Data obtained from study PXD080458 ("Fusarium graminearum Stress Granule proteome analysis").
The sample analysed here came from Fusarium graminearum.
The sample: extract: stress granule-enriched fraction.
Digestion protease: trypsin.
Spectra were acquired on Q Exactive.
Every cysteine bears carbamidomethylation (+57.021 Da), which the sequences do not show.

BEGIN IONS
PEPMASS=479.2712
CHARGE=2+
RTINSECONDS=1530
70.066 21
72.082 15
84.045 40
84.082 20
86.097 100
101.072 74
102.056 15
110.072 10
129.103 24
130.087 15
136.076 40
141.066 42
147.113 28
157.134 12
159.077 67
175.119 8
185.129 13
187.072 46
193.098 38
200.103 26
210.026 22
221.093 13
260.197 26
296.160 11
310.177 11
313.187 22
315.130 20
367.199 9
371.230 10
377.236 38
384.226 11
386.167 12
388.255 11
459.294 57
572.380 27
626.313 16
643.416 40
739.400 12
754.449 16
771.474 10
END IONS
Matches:
1) GEQAIAQLK, 0.99
Formula: C41H72N12O14
Calculated monoisotopic mass: 956.5291 Da
Cleavages seen: 7 of 8
Protein's organism: Gibberella zeae
Neutral mass: 956.528 Da
Order not fixed by the main ion series: G1-E2
Peak labels:
m/z 147.113: y(1)
m/z 260.197: y(2)
m/z 388.255: y(3)
m/z 459.294: y(4)
m/z 572.380: y(5)
m/z 643.416: y(6)
m/z 771.474: y(7)
m/z 187.072: b(2)
m/z 315.130: b(3)
m/z 386.167: b(4)
m/z 129.103: y(1)-18
m/z 130.087: y(1)-17
m/z 371.230: y(3)-17
m/z 754.449: y(7)-17
m/z 159.077: a(2)
m/z 157.134: internal AI-28
m/z 185.129: internal AI
m/z 200.103: internal QA
m/z 313.187: internal QAI
m/z 384.226: internal QAIA
m/z 84.045: Imm-E-18
m/z 84.082: Imm-K-17
m/z 86.097: Imm-L/I
m/z 101.072: Imm-Q
m/z 102.056: Imm-E